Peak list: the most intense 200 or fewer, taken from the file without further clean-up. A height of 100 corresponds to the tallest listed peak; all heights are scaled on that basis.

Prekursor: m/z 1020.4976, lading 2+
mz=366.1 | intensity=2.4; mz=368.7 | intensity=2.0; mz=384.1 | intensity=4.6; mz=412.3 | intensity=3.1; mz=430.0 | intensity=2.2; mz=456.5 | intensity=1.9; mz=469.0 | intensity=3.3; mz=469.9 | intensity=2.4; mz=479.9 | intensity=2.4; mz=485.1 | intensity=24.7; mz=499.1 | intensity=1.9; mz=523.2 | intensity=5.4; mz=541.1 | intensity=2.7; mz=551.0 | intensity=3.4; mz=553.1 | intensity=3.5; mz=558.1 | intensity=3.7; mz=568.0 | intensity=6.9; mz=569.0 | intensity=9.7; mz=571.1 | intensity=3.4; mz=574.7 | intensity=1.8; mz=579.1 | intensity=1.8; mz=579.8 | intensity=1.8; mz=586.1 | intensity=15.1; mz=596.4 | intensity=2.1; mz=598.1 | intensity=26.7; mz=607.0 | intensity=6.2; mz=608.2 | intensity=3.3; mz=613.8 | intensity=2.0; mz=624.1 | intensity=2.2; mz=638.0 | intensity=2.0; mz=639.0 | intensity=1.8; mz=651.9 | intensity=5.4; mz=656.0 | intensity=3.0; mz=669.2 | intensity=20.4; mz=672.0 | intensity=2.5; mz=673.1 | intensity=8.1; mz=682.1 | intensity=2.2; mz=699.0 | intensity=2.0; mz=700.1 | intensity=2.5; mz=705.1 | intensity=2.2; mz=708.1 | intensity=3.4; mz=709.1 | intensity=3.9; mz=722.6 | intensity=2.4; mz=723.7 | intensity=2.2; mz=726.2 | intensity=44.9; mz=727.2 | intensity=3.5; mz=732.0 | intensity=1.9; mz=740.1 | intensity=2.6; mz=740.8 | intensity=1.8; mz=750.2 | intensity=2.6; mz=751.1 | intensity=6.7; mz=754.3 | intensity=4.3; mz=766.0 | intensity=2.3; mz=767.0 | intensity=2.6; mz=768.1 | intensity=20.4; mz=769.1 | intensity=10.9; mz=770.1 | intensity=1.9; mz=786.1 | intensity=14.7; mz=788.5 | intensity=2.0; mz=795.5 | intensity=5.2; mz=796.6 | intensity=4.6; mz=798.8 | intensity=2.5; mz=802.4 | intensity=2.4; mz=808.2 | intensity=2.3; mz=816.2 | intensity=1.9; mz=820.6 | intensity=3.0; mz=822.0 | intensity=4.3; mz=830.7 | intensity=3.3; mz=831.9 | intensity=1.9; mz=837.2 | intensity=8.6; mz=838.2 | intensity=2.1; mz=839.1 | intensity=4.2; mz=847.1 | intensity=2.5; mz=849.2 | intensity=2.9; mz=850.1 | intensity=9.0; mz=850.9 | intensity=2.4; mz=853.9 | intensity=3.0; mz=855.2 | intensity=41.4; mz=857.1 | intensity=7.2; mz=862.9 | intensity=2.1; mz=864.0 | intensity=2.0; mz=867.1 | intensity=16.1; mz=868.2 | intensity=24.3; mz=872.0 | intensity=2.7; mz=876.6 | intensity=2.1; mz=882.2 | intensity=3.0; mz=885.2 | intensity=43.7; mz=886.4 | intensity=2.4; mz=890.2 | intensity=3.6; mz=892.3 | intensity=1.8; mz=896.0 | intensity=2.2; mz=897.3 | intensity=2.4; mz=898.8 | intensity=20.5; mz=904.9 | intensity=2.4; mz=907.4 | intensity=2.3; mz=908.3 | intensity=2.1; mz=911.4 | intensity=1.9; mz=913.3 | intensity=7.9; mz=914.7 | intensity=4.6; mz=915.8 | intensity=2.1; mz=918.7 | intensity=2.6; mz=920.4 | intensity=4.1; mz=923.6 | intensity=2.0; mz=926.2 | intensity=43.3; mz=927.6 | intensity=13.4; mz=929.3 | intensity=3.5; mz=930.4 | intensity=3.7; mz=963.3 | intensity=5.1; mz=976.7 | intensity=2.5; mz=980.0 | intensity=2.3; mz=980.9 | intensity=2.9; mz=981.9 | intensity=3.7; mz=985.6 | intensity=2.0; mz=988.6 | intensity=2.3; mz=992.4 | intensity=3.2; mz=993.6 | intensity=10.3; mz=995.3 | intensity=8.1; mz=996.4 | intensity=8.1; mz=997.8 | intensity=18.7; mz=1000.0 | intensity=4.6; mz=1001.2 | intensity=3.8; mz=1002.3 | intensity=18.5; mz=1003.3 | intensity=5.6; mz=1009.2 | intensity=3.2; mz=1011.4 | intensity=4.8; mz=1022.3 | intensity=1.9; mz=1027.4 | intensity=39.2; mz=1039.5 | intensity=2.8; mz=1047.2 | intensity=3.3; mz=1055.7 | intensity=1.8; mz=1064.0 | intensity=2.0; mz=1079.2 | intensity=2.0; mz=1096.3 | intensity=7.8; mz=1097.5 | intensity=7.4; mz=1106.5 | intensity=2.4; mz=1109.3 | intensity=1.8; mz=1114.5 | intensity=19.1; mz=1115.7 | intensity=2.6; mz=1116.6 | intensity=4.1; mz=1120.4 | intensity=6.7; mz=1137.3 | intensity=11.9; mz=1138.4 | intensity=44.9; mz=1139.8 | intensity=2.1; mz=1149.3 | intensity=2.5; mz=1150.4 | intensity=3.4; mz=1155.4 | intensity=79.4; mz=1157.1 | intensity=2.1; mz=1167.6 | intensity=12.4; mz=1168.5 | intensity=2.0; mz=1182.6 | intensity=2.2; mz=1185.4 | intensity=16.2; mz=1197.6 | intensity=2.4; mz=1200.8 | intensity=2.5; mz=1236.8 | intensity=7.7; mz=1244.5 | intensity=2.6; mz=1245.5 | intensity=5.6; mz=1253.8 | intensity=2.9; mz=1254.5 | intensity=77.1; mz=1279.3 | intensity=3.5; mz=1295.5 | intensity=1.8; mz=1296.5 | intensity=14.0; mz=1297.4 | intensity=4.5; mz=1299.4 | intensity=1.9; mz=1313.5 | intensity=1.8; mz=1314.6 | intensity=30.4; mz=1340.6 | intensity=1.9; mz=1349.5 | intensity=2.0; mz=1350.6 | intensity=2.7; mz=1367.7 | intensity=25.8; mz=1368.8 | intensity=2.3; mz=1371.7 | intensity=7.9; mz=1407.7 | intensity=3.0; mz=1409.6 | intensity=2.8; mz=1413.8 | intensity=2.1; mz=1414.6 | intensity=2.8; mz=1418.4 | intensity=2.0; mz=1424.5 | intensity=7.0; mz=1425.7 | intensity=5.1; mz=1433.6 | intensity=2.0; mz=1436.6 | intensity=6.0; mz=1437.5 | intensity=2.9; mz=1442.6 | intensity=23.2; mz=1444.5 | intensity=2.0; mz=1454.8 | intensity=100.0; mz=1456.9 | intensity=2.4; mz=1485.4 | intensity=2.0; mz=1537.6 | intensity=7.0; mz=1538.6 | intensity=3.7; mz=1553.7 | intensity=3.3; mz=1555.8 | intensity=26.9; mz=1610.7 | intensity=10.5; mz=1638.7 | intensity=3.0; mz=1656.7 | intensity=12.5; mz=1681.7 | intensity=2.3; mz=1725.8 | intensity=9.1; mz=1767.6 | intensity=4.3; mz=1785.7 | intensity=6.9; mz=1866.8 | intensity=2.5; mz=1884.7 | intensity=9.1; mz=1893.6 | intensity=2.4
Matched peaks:
366.1 y3-H2O
384.1 y3
430.0 b4
469.0 b5-H2O
485.1 y4
558.1 a6
568.0 b6-H2O
569.0 b6-NH3
586.1 b6
598.1 y5
669.2 y6
673.1 b7
726.2 y7
727.2 y7+i
786.1 b8
837.2 y8-H2O
838.2 y8-H2O+i
855.2 y8
867.1 b9-H2O
868.2 b9-NH3
885.2 b9
886.4 b9+i
926.2 y9
995.3 b10-H2O
1027.4 y10
1096.3 b11-H2O
1114.5 b11
1115.7 b11+i
1138.4 y11-NH3
1155.4 y11
1167.6 b12-H2O
1185.4 b12
1254.5 y12
1296.5 b13-H2O
1314.6 b13
1350.6 y13-NH3
1367.7 y13
1368.8 y13+i
1371.7 b14
1424.5 b15-H2O
1436.6 y14-H2O
1437.5 y14-H2O+i
1442.6 b15
1454.8 y14
1537.6 b16-H2O
1553.7 y15
1555.8 b16
1610.7 y16
1638.7 b17-H2O
1656.7 b17
1725.8 y17
1785.7 b18
1866.8 b19-H2O
1884.7 b19
Sequence: NAEDGVSLVQTAEGALTEVH (99%)
Calculated mass: 2038.9807 Da
Error: -0.0 ppm
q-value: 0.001
Termini: one end was not made by the enzyme
Order taken from the database: N1-E3

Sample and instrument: The protein sample was treated with trypsin for digestion. The fragmentation method was CID, and the measurements were made on Orbitrap Fusion Lumos. Fragment tolerance: 0.5 m/z.